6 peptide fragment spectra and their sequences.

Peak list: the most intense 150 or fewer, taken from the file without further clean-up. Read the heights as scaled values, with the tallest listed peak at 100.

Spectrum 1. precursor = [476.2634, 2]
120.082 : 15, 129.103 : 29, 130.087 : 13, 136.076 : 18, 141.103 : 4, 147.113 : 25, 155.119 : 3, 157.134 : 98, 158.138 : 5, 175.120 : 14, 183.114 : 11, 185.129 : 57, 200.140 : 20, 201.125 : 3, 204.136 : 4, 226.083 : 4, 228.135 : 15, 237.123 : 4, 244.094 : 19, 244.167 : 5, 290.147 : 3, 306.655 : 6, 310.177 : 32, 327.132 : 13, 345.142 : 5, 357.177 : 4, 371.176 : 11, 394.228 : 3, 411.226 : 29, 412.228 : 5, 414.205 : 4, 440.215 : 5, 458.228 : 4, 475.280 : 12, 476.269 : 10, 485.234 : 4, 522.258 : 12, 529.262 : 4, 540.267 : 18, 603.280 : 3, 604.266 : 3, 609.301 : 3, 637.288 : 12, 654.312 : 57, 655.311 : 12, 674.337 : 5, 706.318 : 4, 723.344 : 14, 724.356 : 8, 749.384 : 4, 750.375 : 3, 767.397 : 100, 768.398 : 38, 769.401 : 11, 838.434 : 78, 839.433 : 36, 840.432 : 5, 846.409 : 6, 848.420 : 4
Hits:
  LALNETYK, firm, 99%
Formula: C43H70N10O14; Cleavages seen: 7 of 7; Observed mass: 950.512 Da
Interpreted peaks: y1 (147.113), y2 (310.177), y3 (411.226), y4 (540.267), y5 (654.312), y6 (767.397), y7 (838.434), b2 (185.129), y1-H2O (129.103), y1-NH3 (130.087), y4-H2O (522.258), y5-NH3 (637.288), y6-H2O (749.384), y6-NH3 (750.375), a2 (157.134), int(LN-CO) (200.140), int(NE-H2O) (226.083), int(LN) (228.135), int(NE) (244.094), int(NET-H2O) (327.132), int(NET) (345.142), int(LNE) (357.177), int(LNET) (458.228), Imm-Y (136.076), a2 iso1 (158.138), y3 iso1 (412.228), y5 iso1 (655.311), y6 iso1 (768.398), y6 iso2 (769.401), y7 iso1 (839.433), y7 iso2 (840.432)

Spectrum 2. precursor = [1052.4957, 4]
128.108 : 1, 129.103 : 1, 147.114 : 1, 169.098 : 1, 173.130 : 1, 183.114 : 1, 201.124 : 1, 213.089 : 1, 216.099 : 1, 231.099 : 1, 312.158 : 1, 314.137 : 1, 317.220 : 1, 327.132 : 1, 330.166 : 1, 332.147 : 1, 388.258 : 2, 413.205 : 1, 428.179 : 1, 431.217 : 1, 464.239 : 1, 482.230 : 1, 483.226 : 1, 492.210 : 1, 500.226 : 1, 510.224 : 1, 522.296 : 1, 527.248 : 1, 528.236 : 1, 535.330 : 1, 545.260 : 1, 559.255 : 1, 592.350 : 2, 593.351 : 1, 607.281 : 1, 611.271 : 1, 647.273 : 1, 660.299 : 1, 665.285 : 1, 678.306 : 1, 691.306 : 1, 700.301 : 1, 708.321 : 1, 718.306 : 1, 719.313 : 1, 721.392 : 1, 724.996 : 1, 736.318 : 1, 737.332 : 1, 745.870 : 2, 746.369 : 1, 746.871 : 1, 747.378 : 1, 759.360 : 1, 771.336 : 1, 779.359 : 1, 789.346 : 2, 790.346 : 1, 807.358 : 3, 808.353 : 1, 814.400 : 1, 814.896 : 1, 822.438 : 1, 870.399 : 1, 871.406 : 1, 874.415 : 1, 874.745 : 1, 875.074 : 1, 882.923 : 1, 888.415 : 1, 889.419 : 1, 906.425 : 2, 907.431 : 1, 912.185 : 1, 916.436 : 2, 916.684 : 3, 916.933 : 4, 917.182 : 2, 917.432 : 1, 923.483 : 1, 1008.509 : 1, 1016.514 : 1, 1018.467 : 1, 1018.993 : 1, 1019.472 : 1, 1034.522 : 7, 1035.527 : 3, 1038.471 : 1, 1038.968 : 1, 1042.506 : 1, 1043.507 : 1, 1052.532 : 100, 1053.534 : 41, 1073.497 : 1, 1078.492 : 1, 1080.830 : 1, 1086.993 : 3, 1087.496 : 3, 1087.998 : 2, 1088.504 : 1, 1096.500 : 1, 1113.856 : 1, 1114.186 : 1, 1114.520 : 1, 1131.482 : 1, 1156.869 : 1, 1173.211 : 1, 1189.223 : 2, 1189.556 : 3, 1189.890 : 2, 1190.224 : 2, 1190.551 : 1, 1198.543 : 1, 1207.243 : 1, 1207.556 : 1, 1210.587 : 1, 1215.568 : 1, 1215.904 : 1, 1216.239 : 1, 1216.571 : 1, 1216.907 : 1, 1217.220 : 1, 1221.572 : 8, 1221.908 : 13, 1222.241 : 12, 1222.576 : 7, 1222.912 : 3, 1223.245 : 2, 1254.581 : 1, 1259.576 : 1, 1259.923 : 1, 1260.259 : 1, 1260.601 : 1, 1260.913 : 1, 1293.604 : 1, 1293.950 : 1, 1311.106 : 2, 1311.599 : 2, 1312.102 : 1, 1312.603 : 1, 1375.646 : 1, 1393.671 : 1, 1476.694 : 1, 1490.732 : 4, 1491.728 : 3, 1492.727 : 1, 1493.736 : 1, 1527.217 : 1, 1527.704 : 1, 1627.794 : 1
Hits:
  VTETNPPETADTTTKPEEETAAEHHPPTVTETETASTEK, good, 90%
Formula: C175H276N46O74; Cleavages seen: 15 of 38; Observed mass: 4205.954 Da
Interpreted peaks: y1 (147.114), y4 (464.239), y10 (1096.500), y13 (1393.671), y14 (1490.732), y14++ (745.870), y15 (1627.794), y15++ (814.400), y16++ (882.923), y24++ (1311.106), y24+++ (874.415), y31+++ (1113.856), y32+++ (1156.869), y33+++ (1189.223), y34+++ (1221.572), y35+++ (1259.576), b2 (201.124), b3 (330.166), b4 (431.217), b5 (545.260), b25+++ (906.425), y1-H2O (129.103), y10-H2O (1078.492), b2-H2O (183.114), b3-H2O (312.158), b4-H2O (413.205), b5-H2O (527.248), b5-NH3 (528.236), a2 (173.130), int(TET-H2O) (314.137), int(TET) (332.147), int(PPETAD) (611.271), y14++ iso1 (746.369), y14++ iso2 (746.871), y14++ iso3 (747.378), y15++ iso1 (814.896), y24+++ iso1 (874.745), y24+++ iso2 (875.074), y31+++ iso1 (1114.186), y31+++ iso2 (1114.520), y33+++ iso1 (1189.556), y33+++ iso2 (1189.890), y33+++ iso3 (1190.224), y34+++ iso1 (1221.908), y34+++ iso2 (1222.241), y34+++ iso3 (1222.576), y24++ iso1 (1311.599), y24++ iso2 (1312.102), y24++ iso3 (1312.603), y14 iso1 (1491.728), y14 iso2 (1492.727), y14 iso3 (1493.736)

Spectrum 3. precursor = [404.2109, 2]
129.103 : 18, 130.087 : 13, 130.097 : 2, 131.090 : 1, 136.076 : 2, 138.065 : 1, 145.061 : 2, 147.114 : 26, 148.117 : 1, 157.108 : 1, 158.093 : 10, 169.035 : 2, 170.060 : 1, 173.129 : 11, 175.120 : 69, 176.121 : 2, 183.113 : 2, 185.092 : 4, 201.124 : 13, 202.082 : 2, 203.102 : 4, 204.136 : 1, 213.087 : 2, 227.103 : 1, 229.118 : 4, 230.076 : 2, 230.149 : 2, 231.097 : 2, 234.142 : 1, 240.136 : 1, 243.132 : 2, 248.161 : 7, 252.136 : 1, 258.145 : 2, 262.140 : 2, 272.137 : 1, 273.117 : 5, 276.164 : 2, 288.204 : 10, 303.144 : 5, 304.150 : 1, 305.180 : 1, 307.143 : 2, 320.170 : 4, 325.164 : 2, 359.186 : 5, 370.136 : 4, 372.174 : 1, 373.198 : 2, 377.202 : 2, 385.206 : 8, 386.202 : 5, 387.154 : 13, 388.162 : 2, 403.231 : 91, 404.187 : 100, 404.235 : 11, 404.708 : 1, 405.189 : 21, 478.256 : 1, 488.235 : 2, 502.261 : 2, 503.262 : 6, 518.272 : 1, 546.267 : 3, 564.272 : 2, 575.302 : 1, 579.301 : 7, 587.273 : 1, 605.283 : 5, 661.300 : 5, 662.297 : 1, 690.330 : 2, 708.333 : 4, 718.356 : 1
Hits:
  VETTETK, firm, 99%
Formula: C33H58N8O15; Cleavages seen: 6 of 6; Observed mass: 806.407 Da
Interpreted peaks: y1 (147.114), y2 (248.161), y3 (377.202), y4 (478.256), y5 (579.301), y6 (708.333), b2 (229.118), b6 (661.300), y1-H2O (129.103), y1-NH3 (130.087), y2-H2O (230.149), y3-H2O (359.186), y6-H2O (690.330), a2 (201.124), y1-NH3 iso1 (131.090), y1 iso1 (148.117)

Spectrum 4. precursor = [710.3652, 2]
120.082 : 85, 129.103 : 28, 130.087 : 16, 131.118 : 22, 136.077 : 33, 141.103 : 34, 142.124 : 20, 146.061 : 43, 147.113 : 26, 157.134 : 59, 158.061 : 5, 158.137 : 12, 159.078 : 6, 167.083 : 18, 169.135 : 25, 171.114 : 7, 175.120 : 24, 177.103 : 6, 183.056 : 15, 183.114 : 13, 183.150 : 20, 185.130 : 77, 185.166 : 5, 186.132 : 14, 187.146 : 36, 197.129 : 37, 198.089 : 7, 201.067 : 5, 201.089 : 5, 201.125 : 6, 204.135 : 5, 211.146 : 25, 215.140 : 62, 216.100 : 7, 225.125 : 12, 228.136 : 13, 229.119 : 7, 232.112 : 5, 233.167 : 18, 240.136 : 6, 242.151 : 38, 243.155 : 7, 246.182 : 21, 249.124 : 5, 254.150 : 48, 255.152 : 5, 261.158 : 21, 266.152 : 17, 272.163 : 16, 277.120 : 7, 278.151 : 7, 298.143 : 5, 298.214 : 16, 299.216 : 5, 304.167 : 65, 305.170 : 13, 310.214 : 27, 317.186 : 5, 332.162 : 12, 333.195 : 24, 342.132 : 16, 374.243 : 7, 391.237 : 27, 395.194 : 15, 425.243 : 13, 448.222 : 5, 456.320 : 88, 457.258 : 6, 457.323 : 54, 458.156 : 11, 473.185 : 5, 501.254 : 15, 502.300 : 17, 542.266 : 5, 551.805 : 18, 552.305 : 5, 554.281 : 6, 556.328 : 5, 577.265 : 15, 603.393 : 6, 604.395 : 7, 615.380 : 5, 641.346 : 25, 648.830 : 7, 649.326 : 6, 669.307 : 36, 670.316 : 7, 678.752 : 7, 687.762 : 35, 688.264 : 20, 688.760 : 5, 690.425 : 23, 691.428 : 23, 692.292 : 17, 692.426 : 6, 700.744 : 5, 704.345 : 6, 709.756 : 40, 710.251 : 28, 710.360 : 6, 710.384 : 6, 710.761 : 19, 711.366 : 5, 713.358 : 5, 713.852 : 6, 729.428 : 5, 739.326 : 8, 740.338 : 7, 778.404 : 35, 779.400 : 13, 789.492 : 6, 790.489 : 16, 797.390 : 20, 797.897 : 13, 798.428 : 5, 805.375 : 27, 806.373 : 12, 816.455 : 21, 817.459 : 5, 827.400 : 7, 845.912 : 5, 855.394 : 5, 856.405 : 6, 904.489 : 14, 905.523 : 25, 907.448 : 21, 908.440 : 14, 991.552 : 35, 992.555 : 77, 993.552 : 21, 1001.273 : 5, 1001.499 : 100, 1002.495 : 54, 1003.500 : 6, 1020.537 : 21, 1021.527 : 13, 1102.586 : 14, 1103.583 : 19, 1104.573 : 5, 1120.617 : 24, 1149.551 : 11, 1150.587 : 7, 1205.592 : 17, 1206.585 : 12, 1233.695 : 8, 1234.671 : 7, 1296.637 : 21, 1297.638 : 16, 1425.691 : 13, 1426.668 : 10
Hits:
  ITGFPVIDEDWK, firm, 99%
Formula: C67H98N14O20; Cleavages seen: 9 of 11; Observed mass: 1418.716 Da
Interpreted peaks: y1 (147.113), y2 (333.195), y3 (448.222), y4 (577.265), y5 (692.292), y6 (805.375), y8 (1001.499), y8++ (501.254), y10 (1205.592), b2 (215.140), b3 (272.163), y1-H2O (129.103), y1-NH3 (130.087), b2-H2O (197.129), b3-H2O (254.150), a2 (187.146), int(PVI) (310.214), int(PVID) (425.243), int(PVIDE) (554.281), Imm-F (120.082), b3-H2O iso1 (255.152), y6 iso1 (806.373), y8 iso1 (1002.495), y8 iso2 (1003.500), y10 iso1 (1206.585)

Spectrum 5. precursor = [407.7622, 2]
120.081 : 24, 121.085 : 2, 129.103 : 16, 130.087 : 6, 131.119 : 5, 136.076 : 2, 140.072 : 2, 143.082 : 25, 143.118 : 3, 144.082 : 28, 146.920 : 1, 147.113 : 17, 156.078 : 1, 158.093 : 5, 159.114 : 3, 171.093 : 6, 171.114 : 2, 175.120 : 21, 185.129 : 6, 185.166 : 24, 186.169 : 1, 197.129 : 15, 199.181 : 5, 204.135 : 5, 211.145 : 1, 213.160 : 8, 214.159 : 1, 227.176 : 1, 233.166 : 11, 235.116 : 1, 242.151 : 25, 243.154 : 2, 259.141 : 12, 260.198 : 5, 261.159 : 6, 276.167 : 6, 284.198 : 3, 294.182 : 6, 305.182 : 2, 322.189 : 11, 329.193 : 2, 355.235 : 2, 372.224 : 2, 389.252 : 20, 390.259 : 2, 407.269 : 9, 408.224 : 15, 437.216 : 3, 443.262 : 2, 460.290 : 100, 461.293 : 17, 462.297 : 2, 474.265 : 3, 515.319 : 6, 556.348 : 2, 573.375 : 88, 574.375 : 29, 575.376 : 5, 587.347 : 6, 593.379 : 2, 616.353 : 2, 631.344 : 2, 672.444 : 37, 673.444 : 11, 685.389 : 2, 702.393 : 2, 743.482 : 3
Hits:
  AAVIALTR, firm, 99%
Formula: C36H67N11O10; Cleavages seen: 7 of 7; Observed mass: 813.510 Da
Interpreted peaks: y1 (175.120), y2 (276.167), y3 (389.252), y4 (460.290), y5 (573.375), y6 (672.444), y7 (743.482), b2 (143.082), b3 (242.151), b4 (355.235), y1-NH3 (158.093), y2-NH3 (259.141), y3-NH3 (372.224), y4-NH3 (443.262), y5-NH3 (556.348), a3 (214.159), int(AV-CO) (143.118), int(AV) (171.114), int(IA) (185.129), int(VI-CO) (185.166), int(VI) (213.160), int(AVI) (284.198), int(VI-CO) iso1 (186.169), b3 iso1 (243.154), y3 iso1 (390.259), y4 iso1 (461.293), y4 iso2 (462.297), y5 iso1 (574.375), y5 iso2 (575.376), y6 iso1 (673.444)

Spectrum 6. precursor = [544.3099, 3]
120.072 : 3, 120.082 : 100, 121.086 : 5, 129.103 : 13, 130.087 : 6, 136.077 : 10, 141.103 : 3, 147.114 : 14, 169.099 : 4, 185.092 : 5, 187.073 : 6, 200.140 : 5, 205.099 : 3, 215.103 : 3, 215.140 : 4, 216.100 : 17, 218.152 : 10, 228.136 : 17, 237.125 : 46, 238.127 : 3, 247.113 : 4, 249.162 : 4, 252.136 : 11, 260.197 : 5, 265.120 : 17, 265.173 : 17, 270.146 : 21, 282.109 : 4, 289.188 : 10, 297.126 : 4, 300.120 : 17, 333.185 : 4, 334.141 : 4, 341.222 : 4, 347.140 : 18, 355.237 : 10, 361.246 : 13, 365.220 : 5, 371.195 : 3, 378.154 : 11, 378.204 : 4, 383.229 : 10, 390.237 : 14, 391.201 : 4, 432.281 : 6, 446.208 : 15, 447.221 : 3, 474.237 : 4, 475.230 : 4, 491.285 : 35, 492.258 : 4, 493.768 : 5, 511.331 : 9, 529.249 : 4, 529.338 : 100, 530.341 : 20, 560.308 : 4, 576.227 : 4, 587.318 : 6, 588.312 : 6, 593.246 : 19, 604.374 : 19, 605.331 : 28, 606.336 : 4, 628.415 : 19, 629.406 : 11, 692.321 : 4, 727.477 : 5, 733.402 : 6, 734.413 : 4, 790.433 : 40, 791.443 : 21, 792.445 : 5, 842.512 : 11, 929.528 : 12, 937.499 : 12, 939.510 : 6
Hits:
  TYLNLPSDVVPATLK, firm, 99%
Formula: C75H123N17O23; Cleavages seen: 12 of 14; Observed mass: 1629.908 Da
Interpreted peaks: y1 (147.114), y2 (260.197), y3 (361.246), y4 (432.281), y5 (529.338), y5++ (265.173), y6 (628.415), y7 (727.477), y8 (842.512), y9 (929.528), b2 (265.120), b3 (378.204), b5 (605.331), y1-H2O (129.103), y1-NH3 (130.087), y5-H2O (511.331), y7-H2O++ (355.237), b2-H2O (247.113), b4-H2O (474.237), b4-NH3 (475.230), b5-H2O (587.318), b5-NH3 (588.312), a2 (237.125), int(PAT-H2O) (252.136), int(PAT) (270.146), int(PSD-H2O) (282.109), int(PSD) (300.120), int(LNL) (341.222), int(PATL) (383.229), int(YLN) (391.201), Imm-Y (136.077), a2 iso1 (238.127), y5 iso1 (530.341), b5 iso1 (606.336)

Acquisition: Sampled organism(s): Arabidopsis thaliana. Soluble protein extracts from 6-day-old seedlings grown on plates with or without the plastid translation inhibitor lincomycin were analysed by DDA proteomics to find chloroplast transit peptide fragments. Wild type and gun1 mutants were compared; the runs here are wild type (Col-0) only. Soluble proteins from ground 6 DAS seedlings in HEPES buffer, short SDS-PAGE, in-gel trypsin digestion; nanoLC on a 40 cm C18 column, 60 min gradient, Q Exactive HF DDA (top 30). Cleavage enzyme: trypsin.